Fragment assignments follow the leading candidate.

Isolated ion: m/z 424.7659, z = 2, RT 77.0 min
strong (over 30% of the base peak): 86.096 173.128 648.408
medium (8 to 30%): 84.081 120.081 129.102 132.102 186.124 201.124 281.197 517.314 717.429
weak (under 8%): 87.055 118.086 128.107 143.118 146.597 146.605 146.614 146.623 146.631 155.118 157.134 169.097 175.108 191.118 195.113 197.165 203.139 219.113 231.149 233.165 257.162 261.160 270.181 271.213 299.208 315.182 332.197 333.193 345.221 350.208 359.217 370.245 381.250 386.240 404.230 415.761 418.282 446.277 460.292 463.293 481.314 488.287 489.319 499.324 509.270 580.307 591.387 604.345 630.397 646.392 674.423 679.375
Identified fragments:
* 132.102 = y1
* 203.139 = y2
* 350.208 = y3
* 463.293 = y4
* 591.387 = y5
* 648.408 = y6
* 381.250 = y7++
* 201.124 = b2
* 386.240 = b4
* 499.324 = b5
* 646.392 = b6
* 717.429 = b7
* 359.217 = b7++
* 332.197 = y3-H2O
* 481.314 = b5-H2O
* 173.128 = a2
* 415.761 = p-H2O++
* 186.124 = int(GK)
* 191.118 = int(FA-CO)
* 219.113 = int(FA)
* 233.165 = int(IF-CO)
* 261.160 = int(IF)
* 299.208 = int(LGK)
* 446.277 = int(GKIF)
* 460.292 = int(KIFA)
* 84.081 = imm K-NH3
* 86.096 = imm L/I
* 120.081 = imm F
Best hit: SLGKIFAL
Assignment confidence: high
Mods: none
Elemental formula: C41H69N9O10
Precursor error: +0.6 ppm
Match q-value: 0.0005
Protein: Solute carrier family 26 member 6 (SLC26A6, Q9BXS9)
Position in protein: 361-368
Order not fixed by the main ion series: none

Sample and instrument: The specimen is from Homo sapiens. Recorded for this sample: run type: fraction series; strain: SK-N-MC expressing HLA-A*02:01; material: cells; health: Ewing sarcoma; treatment: interferon gamma; dose: 100 IU/mL; time: 24 h; extract: HLA class I peptides (bb7.2 immunoprecipitation); fraction: 10. Undigested sample; no protease applied. Fragmentation: HCD; instrument: Orbitrap Fusion.